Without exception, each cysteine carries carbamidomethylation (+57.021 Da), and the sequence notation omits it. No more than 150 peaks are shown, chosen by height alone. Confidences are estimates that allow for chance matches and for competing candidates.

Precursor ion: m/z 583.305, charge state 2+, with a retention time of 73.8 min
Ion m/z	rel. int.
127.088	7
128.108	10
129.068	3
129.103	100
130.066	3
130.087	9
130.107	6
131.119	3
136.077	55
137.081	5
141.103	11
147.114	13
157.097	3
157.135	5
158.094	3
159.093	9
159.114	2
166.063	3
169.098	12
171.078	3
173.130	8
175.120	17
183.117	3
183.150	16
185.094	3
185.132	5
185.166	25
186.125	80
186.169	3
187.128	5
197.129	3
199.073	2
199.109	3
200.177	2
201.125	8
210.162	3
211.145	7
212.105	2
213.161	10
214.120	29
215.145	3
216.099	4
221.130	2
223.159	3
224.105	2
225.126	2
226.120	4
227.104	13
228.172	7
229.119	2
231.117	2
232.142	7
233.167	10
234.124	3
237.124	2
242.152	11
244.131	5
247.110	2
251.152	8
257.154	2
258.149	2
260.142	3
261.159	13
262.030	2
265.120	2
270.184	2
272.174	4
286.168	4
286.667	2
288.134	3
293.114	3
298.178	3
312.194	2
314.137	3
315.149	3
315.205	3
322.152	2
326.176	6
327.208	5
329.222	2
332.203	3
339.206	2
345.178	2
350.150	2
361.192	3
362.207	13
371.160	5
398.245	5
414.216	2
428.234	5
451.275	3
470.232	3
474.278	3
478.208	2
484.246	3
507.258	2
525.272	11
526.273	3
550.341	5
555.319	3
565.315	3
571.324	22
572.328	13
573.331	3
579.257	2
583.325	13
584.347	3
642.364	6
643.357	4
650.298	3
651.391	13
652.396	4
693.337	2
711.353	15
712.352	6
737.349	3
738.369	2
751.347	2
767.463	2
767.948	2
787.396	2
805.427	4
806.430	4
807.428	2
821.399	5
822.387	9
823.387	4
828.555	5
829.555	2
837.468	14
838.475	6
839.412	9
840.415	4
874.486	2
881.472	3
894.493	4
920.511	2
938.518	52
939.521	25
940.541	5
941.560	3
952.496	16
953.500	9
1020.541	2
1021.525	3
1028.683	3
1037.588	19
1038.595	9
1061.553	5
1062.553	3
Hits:
1) NVIQWYTNK	very strong, 99%
Modified residues: none | Elemental formula: C54H80N14O15 | Calculated mass: 1164.5928 Da | Backbone bonds with an ion: 7 of 8 | Species: Bombyx mori
Fragment matches: [(129.103, "y1-H2O"), (130.087, "y1-NH3"), (130.107, "y1-H2O isotope"), (136.077, "Y immonium"), (137.081, "Y immonium isotope"), (147.114, "y1"), (159.093, "W immonium"), (186.125, "a2"), (187.128, "a2 isotope"), (214.120, "b2"), (244.131, "y2-NH3"), (261.159, "y2"), (327.208, "b3"), (345.178, "y3-NH3"), (362.207, "y3"), (428.234, "int. IQW"), (507.258, "y4-H2O"), (525.272, "y4"), (526.273, "y4 isotope"), (579.257, "int. QWYT"), (693.337, "y5-H2O"), (711.353, "y5"), (712.352, "y5 isotope"), (821.399, "y6-H2O"), (822.387, "y6-NH3"), (823.387, "y6-NH3 isotope"), (839.412, "y6"), (840.415, "y6 isotope"), (952.496, "y7"), (953.500, "y7 isotope")]
Probable second peptide in the scan: KVTWTVLYR [z=2] - y1 175.120, b2 228.172, b3 329.222, y4 550.341, y5 651.391, y6 837.468, y7 938.518, y8 1037.588

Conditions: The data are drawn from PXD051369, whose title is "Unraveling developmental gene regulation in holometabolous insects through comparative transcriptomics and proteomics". Organism: Bombyx mori. Sample details: material: whole animal; time: egg, freshly laid (white); stage: egg. For digestion, trypsin was used. MS2 spectra: HCD, acquired on Orbitrap Exploris 480.